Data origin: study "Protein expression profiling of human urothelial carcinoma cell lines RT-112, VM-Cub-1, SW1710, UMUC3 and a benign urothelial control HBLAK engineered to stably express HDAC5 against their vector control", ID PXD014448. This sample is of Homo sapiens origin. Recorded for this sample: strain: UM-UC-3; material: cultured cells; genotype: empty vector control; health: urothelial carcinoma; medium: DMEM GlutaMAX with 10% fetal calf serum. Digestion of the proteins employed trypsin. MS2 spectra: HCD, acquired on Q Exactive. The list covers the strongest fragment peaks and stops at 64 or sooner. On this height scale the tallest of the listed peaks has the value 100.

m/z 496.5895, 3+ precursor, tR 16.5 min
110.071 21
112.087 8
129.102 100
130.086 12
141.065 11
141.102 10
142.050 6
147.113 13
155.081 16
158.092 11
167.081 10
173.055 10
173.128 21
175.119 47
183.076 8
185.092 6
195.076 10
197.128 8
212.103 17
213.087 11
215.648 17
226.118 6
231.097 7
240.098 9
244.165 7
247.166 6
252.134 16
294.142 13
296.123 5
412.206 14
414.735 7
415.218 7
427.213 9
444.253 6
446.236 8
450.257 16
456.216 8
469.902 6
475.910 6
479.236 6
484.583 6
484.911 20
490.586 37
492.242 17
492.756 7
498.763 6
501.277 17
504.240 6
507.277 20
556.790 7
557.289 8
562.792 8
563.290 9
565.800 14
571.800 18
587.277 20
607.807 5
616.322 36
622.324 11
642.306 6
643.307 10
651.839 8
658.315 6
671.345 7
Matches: no confident match
Measured neutral mass: 1486.747 Da